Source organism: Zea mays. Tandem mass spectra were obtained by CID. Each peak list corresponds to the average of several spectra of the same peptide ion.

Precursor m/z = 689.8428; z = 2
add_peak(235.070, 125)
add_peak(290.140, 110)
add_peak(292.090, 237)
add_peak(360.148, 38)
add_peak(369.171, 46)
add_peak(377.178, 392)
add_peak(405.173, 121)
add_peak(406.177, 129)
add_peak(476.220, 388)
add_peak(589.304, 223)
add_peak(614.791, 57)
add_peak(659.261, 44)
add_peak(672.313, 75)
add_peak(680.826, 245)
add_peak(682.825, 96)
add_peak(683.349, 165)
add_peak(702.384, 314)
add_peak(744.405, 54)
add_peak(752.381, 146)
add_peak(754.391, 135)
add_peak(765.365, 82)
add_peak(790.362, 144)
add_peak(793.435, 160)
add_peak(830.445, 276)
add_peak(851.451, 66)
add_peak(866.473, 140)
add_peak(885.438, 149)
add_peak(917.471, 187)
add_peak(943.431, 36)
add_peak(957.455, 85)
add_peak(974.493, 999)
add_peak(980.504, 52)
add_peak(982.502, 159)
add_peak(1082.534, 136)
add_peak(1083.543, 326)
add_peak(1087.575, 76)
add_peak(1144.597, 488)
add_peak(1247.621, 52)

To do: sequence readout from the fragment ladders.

Neutral precursor mass: 1377.671 Da, from m/z 689.8428 at charge 2+.

y ions: C-terminus first, starting mass water plus a proton (19.018):
y2 290.140: +271.122 = a gap, perhaps D + R
y3 476.220: +186.080 = W
y4 589.304: +113.084 = L/I
y5 702.384: +113.080 = L/I
y6 830.445: +128.061 = Q
y7 917.471: +87.026 = S
y8 974.493: +57.022 = G
y9 1087.575: +113.082 = L/I
y10 1144.597: +57.022 = G
Intact peptide (MH+) less the final y ion: 234.08 = a gap, perhaps A + Y, or F + S, or M(+15.99) + S

The b ions, taken from the N-terminus, build up from a proton (1.007):
b2 235.070: +234.063 = a gap, perhaps C + M, or M(+15.99) + S
b3 292.090: +57.020 = G
b4 405.173: +113.083 = L/I
b? 790.362: +385.189 = a gap that this step does not resolve

Together the steps give [234.063 Da]GLGSQLLW[271.122 Da], with each open stretch written as its mass. L stands for leucine or isoleucine, which have the same mass.

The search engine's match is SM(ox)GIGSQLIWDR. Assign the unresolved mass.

Gap 234.063 -> SM(ox) (234.067)
Gap 271.122 -> DR (271.128)
The peptide's calculated mass is 1377.671 Da.

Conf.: 99%
Peaks accounted for: b(2) (235.070) | y(2) (290.140) | b(3) (292.090) | a(4) (377.178) | b(4) (405.173) | y(3) (476.220) | y(4) (589.304) | b(7)-H2O (659.261) | parent-H2O++ (680.826) | y(5) (702.384) | b(8) (790.362) | y(6) (830.445) | b(9)-H2O (885.438) | y(7) (917.471) | y(8)-NH3 (957.455) | y(8) (974.493) | y(9) (1087.575) | y(10) (1144.597)